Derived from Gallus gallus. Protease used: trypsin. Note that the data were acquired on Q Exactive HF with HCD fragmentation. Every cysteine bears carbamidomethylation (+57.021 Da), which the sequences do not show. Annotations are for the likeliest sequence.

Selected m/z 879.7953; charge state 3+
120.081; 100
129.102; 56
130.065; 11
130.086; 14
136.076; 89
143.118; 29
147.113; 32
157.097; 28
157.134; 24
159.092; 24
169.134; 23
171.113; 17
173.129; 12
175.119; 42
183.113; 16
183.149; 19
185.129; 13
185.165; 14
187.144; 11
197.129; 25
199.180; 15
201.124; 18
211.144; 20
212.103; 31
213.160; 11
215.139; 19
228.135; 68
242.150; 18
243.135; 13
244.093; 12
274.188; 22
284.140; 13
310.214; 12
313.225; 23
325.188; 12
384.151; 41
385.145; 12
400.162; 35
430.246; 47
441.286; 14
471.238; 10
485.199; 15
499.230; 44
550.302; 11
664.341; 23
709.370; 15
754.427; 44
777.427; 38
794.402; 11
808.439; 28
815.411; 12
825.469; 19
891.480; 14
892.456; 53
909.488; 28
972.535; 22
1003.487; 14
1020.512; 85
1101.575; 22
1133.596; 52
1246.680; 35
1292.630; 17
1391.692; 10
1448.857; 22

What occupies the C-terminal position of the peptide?
Arginine, R.

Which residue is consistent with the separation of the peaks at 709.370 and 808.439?
The distance between the peaks is 99.069, which fits the residue mass of valine (V), 99.068.

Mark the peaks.
175.119 (y1 +R) | 274.188 (y2 +V) | 550.302 (y4 +FE) | 664.341 (y5 +N) | 777.427 (y6 +L) | 892.456 (y7 +D) | 1020.512 (y8 +Q) | 1133.596 (y9 +I) | 1246.680 (y10 +L) | 400.162 (b3 +FDH) | 499.230 (b4 +V) | 709.370 (b6 +PL) | 808.439 (b7 +V) | 909.488 (b8 +T) | 1292.630 (b12) | 1391.692 (b13 +V) | 1003.487 (y8-NH3) | 891.480 (b8-H2O) | 471.238 (a4) | 310.214 (int. VPL) | 384.151 (int. PNGD) | 120.081 (imm(F))

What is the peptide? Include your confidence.
FDHVPLVTPNGDVLIQDLNFEVR
Assignment confidence: high, 99%

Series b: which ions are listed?
b3, b4, b6, b7, b8, b12 and b13.

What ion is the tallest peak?
m/z 120.081, ion imm(F), the immonium ion of phenylalanine.

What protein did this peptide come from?
ATP-binding cassette sub-family D member 3 (ABCD3, Q5F4B9), residues 443 to 465.

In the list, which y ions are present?
y1, y2, y4, y5, y6, y7, y8, y9 and y10.